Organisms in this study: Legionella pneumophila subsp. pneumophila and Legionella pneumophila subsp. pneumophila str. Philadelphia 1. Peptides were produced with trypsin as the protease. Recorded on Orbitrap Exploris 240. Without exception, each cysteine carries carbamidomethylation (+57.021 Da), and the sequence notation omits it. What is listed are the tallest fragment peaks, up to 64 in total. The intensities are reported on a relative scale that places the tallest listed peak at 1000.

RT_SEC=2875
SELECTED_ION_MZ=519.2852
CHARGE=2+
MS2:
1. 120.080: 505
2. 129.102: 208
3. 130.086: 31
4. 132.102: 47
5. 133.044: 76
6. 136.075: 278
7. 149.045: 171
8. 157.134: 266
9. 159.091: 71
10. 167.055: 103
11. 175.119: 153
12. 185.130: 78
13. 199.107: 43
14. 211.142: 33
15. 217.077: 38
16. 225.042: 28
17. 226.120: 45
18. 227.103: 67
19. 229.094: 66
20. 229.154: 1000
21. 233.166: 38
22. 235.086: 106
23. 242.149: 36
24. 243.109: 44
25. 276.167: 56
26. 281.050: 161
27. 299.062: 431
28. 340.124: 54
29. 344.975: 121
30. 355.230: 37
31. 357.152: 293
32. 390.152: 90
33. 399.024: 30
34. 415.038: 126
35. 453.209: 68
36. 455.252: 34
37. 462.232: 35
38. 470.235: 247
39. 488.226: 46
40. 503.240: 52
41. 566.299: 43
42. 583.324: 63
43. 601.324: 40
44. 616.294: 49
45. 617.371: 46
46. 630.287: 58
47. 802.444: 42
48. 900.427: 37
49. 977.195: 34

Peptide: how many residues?
Length: 9 residues.

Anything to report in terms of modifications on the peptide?
Negative.

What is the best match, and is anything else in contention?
{"NNQLIPEPL": "firm, 99%"}

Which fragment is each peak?
y1 132.10
b2 229.09
y2 229.15
b3-NH3 340.12
b3 357.15
b4-NH3 453.21
y4 455.25
b4 470.24
b5-NH3 566.30
b5 583.32